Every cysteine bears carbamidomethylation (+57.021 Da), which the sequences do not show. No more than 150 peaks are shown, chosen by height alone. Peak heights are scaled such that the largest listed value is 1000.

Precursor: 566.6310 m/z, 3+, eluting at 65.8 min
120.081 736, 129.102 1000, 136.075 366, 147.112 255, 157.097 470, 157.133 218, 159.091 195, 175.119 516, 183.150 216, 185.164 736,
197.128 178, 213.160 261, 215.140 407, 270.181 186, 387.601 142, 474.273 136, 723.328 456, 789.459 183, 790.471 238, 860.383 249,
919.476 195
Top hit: GVLVVLDAAHGCVTMR
Match probability: 90%
Modified residues: only the fixed ones; Molecular formula: C72H124N22O21S2; Calculated monoisotopic mass: 1696.8753 Da; Error: -2.4 ppm; Intensity explained: 39%; Bonds covered: 5 of 15; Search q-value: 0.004
Peak assignments:
a2 129.10
b2 157.10
y1 175.12
b3 270.18
y6 723.33
y7 860.38

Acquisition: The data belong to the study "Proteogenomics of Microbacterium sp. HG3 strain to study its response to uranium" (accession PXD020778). The sample is from Microbacterium sp. Sample conditions: strain: HG3. The proteins were cleaved with trypsin. Instrument = Q Exactive HF.